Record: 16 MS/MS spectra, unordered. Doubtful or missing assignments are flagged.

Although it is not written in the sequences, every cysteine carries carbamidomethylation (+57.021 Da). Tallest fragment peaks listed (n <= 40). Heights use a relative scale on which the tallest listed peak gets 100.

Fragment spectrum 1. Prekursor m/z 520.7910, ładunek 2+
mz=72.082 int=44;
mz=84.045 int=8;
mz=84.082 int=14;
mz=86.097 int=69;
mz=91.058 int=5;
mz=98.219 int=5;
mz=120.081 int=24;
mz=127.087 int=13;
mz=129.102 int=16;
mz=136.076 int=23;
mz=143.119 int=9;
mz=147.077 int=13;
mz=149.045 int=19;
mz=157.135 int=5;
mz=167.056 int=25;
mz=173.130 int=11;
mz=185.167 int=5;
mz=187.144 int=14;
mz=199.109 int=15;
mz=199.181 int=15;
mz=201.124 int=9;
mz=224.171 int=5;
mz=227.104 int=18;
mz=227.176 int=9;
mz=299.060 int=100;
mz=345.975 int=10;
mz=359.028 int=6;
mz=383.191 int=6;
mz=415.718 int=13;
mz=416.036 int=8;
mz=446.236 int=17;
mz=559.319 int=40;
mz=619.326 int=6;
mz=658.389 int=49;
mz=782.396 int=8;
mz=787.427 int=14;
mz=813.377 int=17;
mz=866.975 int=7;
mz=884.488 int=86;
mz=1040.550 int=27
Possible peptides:
#1 VGPEVLGNAGK, probability 99%
Intensity explained: 49%
Identified fragments: 884.488 y9+, 86.097 immonium L/I, 658.389 y7+, 72.082 immonium V, 559.319 y6+, 227.104 int(PE), 446.236 y5+, 129.102 a2+, 199.109 int(PE-CO), 84.082 immonium K-NH3, 787.427 y8+, 84.045 immonium E-H2O, 383.191 b4+

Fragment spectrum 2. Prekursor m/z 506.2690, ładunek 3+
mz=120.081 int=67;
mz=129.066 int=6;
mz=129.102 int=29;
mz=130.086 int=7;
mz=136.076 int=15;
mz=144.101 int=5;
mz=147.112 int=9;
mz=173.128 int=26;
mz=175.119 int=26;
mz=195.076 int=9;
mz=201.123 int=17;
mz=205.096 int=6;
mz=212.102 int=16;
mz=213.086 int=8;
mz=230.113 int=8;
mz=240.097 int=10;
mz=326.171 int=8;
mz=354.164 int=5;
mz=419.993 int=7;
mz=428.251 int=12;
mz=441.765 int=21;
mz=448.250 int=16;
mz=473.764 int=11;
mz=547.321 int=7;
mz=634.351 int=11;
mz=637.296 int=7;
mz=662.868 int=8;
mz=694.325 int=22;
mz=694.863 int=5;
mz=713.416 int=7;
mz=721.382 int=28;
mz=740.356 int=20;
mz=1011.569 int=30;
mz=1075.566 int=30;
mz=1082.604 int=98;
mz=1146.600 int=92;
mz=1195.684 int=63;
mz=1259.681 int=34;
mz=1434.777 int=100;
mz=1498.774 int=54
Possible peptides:
#1 QEIAEINRM(+15.99)IQR, probability 99%
Intensity explained: 46%
Identified fragments: 1082.604 y9-CH4SO+, 1146.600 y9+, 1195.684 y10-CH4SO+, 1259.681 y10+, 1075.566 y8+, 1011.569 y8-CH4SO+, 175.119 y1+, 441.765 y7-CH4SO++, 473.764 y7++, 240.097 b2-H2O+, 230.113 a2+, 662.868 y11-CH4SO++, 354.164 b3-NH3+, 694.863 y11++

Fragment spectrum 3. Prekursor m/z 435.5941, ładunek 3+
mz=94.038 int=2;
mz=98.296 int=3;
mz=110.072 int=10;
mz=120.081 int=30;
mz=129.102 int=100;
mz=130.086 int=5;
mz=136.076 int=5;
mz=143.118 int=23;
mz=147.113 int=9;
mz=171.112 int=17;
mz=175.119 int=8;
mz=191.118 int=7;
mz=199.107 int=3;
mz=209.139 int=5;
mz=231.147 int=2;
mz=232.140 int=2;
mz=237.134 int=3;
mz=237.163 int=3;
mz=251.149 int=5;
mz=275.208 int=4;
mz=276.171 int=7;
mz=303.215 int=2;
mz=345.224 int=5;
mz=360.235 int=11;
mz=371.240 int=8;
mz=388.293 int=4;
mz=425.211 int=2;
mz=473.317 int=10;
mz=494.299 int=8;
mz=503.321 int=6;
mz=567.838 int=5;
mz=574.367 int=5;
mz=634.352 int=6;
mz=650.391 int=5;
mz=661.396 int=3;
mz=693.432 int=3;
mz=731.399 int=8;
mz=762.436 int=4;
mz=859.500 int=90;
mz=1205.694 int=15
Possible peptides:
#1 VAFKPTSTIGRK, probability 99%
Intensity explained: 79%
Identified fragments: 129.102 y1-H2O+, 859.500 y8+, 120.081 immonium F, 143.118 a2+, 171.112 b2+, 1205.694 y11+, 360.235 y3+, 473.317 y4+, 147.113 y1+, 731.399 b7+, 494.299 y9++, 276.171 int(FK), 567.838 y10++, 130.086 y1-NH3+, 574.367 y5+, 762.436 y7+, 237.163 y4++, 661.396 y6+, 199.107 int(PT), 303.215 y2+

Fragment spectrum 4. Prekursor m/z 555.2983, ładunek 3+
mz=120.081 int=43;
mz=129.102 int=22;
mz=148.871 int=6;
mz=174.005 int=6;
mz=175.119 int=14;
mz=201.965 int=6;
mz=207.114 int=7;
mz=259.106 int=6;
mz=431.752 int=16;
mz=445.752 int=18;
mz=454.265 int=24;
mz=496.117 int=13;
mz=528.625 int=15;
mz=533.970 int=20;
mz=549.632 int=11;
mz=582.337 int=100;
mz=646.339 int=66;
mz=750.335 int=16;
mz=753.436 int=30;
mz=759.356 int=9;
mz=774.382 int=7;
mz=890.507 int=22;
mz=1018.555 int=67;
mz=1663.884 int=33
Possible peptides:
#1 AVRLQGQHQPM(+15.99)QVR, probability 90%
Intensity explained: 60%
Identified fragments: 582.337 y5-CH4SO+, 1018.555 b9+, 646.339 y5+, 1663.884 precursor+, 753.436 b7+, 533.970 precursor-CH4SO+++, 445.752 b8++, 175.119 y1+

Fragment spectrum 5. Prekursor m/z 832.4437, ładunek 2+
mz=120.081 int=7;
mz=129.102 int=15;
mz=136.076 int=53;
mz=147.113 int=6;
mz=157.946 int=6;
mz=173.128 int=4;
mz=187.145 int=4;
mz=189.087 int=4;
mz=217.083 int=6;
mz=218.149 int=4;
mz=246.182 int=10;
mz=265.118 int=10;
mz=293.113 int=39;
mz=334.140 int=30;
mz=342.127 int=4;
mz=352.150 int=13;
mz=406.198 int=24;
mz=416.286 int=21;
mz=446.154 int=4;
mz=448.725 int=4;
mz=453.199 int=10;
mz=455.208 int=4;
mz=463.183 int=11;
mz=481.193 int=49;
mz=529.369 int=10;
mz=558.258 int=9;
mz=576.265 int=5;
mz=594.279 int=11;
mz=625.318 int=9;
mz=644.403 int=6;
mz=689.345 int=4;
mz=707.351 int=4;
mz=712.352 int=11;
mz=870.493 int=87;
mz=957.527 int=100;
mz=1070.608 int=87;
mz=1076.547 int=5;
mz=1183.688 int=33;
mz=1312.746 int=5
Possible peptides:
#1 STYEILSPEDIGIVK, probability 99%
Intensity explained: 90%
Identified fragments: 957.527 y9+, 870.493 y8+, 1070.608 y10+, 136.076 immonium Y, 481.193 b4+, 293.113 int(YE), 1183.688 y11+, 334.140 b3-H2O+, 406.198 int(YEI), 416.286 y4+, 129.102 y1-H2O+, 352.150 b3+, 594.279 b5+, 463.183 b4-H2O+, 246.182 y2+, 529.369 y5+, 265.118 int(TY), 453.199 a4+, 625.318 int(PEDIGI), 644.403 y6+, 147.113 y1+, 1312.746 y12+, 576.265 b5-H2O+, 689.345 b6-H2O+, 342.127 int(PED), 189.087 b2+

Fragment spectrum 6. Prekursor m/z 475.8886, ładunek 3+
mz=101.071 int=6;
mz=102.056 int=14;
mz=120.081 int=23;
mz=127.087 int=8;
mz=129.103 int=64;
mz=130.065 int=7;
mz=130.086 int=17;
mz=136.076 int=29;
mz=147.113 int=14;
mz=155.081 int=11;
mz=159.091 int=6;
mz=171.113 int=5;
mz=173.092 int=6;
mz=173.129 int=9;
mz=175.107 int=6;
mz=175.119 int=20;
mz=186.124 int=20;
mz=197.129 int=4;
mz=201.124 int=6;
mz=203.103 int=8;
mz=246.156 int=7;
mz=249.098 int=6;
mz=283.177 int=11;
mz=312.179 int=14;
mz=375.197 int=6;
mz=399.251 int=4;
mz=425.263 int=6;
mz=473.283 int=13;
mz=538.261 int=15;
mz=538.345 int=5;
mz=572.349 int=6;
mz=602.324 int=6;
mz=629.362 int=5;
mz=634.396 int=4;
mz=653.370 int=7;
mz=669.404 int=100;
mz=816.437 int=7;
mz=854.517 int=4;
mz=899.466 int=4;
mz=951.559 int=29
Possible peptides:
#1 VTDM(+15.99)M(+15.99)YDLIHR, probability 99%
Intensity explained: 19%
Identified fragments: 136.076 immonium Y, 175.119 y1+, 312.179 y2+, 173.129 a2+, 816.437 y6+, 653.370 y5+, 201.124 b2+, 425.263 y3+, 538.345 y4+

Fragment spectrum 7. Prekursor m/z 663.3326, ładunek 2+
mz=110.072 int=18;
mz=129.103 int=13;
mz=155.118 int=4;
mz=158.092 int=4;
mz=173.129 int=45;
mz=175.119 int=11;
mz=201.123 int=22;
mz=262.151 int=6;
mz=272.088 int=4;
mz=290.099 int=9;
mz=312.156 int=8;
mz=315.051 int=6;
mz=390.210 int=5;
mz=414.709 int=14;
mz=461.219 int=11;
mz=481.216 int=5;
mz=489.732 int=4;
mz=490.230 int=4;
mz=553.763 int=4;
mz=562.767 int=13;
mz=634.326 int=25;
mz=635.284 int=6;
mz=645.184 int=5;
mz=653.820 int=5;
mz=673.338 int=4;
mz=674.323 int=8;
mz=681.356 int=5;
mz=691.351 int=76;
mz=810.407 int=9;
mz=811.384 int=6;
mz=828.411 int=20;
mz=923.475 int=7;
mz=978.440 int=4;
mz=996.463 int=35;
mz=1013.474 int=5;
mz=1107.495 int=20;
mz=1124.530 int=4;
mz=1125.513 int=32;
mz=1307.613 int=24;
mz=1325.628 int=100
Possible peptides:
#1 SSDIIEFGSDKK, probability 90%
Intensity explained: 8%
Identified fragments: 129.103 y1-H2O+, 810.407 y7+, 290.099 b3+, 923.475 y8+, 681.356 y6+, 272.088 b3-H2O+

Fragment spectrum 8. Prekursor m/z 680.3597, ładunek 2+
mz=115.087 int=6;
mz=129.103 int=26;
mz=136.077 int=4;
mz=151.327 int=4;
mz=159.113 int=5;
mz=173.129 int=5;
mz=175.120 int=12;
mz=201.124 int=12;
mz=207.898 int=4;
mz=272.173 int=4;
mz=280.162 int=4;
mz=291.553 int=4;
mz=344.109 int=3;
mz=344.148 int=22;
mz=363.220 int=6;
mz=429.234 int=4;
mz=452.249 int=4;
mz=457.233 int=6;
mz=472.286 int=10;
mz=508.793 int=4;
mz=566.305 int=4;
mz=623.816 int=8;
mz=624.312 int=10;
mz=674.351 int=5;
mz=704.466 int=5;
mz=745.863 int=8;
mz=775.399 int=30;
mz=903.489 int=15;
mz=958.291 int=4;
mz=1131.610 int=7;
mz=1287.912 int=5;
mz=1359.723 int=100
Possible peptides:
#1 IDDIKTSDLSPR, probability 99%
Intensity explained: 71%
Identified fragments: 1359.723 precursor+, 775.399 y7+, 344.148 b3+, 903.489 y8+, 175.120 y1+, 201.124 a2+, 472.286 y4+, 623.816 y11++, 1131.610 y10+, 457.233 b4+, 674.351 y6+, 452.249 y8++, 566.305 y10++, 272.173 y2+, 508.793 y9++, 429.234 a4+

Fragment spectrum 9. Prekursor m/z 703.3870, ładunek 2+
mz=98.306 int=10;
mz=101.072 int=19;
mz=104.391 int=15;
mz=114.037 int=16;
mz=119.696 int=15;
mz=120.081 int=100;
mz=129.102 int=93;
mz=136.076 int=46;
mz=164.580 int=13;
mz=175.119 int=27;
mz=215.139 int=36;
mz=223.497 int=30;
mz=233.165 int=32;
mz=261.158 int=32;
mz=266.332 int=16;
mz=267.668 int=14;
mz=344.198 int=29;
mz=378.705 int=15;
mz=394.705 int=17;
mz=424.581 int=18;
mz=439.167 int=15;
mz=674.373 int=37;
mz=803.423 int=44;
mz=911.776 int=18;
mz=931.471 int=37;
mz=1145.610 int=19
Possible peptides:
#1 FLTLQEADTLVR, probability 90%
Intensity explained: 54%
Identified fragments: 120.081 immonium F, 803.423 b7+, 931.471 y8+, 674.373 y6+, 215.139 int(LT), 261.158 b2+, 233.165 a2+, 344.198 b3-H2O+, 175.119 y1+, 1145.610 y10+, 101.072 immonium Q

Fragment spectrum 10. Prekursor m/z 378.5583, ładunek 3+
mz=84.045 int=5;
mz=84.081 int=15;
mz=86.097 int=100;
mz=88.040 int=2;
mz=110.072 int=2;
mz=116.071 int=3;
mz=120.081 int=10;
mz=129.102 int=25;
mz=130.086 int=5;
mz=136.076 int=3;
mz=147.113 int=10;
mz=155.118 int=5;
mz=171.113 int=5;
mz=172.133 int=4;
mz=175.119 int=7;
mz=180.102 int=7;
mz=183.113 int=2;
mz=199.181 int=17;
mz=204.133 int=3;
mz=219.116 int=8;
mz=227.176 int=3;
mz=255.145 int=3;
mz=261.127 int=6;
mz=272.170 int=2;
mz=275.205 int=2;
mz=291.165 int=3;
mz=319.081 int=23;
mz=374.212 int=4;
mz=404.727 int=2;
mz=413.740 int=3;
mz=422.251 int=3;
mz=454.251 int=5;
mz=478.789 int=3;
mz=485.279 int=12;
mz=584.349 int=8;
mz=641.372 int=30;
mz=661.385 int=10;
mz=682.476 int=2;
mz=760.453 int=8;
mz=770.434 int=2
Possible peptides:
#1 IIM(+15.99)VGDTLKK, probability 99%
Intensity explained: 61%
Identified fragments: 86.097 immonium L/I, 129.102 y1-H2O+, 199.181 a2+, 84.081 immonium K-NH3, 485.279 b9-H2O++, 147.113 y1+, 661.385 y6+, 760.453 y7+, 261.127 int(IM(+15.99)), 130.086 y1-NH3+, 454.251 y8++, 374.212 b3+, 227.176 b2+, 422.251 y8-CH4SO++, 275.205 y2+, 88.040 immonium D

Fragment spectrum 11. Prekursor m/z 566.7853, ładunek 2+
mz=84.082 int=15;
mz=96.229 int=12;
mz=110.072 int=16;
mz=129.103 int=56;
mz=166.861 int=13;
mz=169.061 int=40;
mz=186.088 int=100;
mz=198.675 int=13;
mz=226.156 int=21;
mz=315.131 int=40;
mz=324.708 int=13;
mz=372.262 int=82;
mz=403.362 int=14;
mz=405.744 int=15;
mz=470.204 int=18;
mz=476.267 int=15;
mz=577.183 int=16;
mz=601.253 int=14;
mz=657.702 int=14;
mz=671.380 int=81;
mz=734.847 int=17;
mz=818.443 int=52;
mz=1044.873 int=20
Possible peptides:
#1 GQEFPSDPKK, probability 90%
Intensity explained: 70%
Identified fragments: 186.088 b2+, 372.262 y3+, 671.380 y6+, 129.103 y1-H2O+, 818.443 y7+, 315.131 b3+, 169.061 b2-NH3+, 226.156 int(PK), 84.082 immonium K-NH3

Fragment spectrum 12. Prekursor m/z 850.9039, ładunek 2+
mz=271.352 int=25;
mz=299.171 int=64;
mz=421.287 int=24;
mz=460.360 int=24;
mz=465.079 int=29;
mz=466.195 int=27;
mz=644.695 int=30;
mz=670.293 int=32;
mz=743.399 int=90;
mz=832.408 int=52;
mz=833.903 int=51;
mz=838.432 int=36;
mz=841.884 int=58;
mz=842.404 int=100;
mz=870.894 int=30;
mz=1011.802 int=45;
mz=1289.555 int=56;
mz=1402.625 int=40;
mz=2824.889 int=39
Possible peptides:
#1 QGIITEEM(+15.99)LYCATR, probability 60%
Identified fragments: 842.404 precursor-NH3++, 299.171 b3+, 841.884 precursor-H2O++, 1289.555 y10+, 1402.625 y11+, 670.293 y5+

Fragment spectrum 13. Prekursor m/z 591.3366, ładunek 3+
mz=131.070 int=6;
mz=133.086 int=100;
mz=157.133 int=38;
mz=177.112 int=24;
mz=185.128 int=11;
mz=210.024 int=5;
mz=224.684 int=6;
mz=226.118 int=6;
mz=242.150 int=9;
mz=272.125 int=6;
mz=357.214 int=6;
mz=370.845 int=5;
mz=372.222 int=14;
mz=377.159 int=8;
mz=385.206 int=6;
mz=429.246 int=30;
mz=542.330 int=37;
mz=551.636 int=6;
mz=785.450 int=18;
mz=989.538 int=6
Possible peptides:
#1 AIGVDILTGFGSVLGPQK, probability 90%
Intensity explained: 54%
Identified fragments: 157.133 a2+, 542.330 y5+, 429.246 y4+, 785.450 y8+, 372.222 y3+, 185.128 b2+, 242.150 b3+, 226.118 int(PQ), 357.214 int(GSVL), 989.538 y10+, 385.206 int(IGVD), 272.125 int(GVD)

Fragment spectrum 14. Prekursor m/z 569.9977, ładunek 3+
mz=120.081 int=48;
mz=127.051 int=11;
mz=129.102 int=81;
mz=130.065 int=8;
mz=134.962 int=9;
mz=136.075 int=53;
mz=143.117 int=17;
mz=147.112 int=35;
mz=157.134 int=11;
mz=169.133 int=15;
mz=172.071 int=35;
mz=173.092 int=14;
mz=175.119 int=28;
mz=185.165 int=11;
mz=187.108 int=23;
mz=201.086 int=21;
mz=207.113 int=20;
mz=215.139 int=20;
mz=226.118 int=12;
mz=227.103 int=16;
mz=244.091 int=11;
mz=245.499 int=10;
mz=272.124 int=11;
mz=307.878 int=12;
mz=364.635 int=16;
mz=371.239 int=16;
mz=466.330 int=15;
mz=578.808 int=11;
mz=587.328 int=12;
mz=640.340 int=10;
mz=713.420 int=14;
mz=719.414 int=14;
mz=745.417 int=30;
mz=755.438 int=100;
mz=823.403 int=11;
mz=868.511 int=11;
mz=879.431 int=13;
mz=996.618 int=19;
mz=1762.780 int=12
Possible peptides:
#1 GNVAAEAVKIPTSVPVR, probability 90%
Intensity explained: 28%
Identified fragments: 755.438 y7+, 172.071 b2+, 175.119 y1+, 996.618 y9+, 371.239 y3+, 719.414 y14++, 272.124 int(AAE), 868.511 y8+

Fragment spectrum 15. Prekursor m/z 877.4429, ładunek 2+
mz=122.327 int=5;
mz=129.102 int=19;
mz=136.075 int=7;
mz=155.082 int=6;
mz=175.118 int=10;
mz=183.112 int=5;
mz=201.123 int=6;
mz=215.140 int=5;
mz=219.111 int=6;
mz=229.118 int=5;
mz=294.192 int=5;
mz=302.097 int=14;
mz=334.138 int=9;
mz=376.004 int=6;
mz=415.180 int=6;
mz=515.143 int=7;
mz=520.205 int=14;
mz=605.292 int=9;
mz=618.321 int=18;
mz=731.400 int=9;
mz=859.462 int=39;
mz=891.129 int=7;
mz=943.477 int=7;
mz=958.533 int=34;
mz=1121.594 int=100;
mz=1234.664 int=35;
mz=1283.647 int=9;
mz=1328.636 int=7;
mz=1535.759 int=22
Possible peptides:
#1 FADGEIYVQLQESVR, probability 99%
Intensity explained: 75%
Identified fragments: 1121.594 y9+, 859.462 y7+, 1234.664 y10+, 958.533 y8+, 1535.759 y13+, 618.321 y5+, 520.205 b5+, 302.097 int(DGE), 175.118 y1+, 731.400 y6+, 334.138 b3+, 136.075 immonium Y, 219.111 b2+, 415.180 int(DGEI)

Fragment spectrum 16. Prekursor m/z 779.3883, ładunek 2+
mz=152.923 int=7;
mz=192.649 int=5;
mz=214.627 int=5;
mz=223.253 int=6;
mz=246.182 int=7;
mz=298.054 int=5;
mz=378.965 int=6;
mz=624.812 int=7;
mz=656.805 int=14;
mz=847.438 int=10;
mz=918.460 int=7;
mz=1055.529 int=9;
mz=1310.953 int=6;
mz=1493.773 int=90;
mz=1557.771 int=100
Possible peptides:
#1 LLEM(+15.99)HANSREDVK, probability 90%
Intensity explained: 49%
Identified fragments: 1557.771 precursor+, 656.805 b11++, 847.438 y7+, 1055.529 y9+, 246.182 y2+

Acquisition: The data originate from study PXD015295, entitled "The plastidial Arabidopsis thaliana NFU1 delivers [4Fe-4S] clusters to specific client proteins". The sample was sourced from Arabidopsis thaliana. Digest: trypsin. The mass spectrometer used for acquisition was Q Exactive. Fragment m/z values are singly charged equivalents where a charge could be assigned, and as recorded otherwise.